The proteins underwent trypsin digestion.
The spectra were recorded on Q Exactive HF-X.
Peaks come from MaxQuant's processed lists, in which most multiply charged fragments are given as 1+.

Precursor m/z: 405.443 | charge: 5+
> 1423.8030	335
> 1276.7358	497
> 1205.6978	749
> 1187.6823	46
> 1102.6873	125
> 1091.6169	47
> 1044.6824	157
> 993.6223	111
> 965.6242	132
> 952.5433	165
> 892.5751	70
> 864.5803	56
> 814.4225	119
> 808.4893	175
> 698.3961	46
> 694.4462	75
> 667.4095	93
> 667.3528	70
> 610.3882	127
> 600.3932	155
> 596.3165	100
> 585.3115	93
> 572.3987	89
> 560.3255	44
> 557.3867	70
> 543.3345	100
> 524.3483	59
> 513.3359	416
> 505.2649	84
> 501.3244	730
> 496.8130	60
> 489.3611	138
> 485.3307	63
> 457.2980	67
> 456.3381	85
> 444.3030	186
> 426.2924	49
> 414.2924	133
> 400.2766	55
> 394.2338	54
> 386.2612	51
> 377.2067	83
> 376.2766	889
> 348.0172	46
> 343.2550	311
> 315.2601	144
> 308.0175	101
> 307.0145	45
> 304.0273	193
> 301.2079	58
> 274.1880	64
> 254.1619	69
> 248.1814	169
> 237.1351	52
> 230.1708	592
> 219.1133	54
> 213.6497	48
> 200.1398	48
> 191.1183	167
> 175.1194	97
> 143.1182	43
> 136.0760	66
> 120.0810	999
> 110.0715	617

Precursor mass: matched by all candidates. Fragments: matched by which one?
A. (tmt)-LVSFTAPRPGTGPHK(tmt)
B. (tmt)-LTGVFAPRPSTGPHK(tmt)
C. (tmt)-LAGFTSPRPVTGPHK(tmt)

B, that is, (tmt)-LTGVFAPRPSTGPHK(tmt).

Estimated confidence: 99%
Ions assigned:
m/z 120.0810: Imm-F
m/z 376.2766: y1
m/z 1205.6978: y9
m/z 501.3244: b3
m/z 110.0715: Imm-H
m/z 230.1708: cleaved tag
m/z 1276.7358: y10
m/z 513.3359: y2
m/z 1423.8030: y11
m/z 343.2550: b1
m/z 444.3030: b2
m/z 191.1183: int FA-CO
m/z 952.5433: y7
m/z 600.3932: b4
m/z 315.2601: a1
m/z 610.3882: y3
m/z 596.3165: int PRPSTG
m/z 667.4095: y4
m/z 572.3987: a4
m/z 254.1619: int PR
m/z 219.1133: int FA
m/z 426.2924: b2-H2O
m/z 1091.6169: y8-NH3
m/z 1187.6823: y9-H2O
m/z 698.3961: b12-H2O++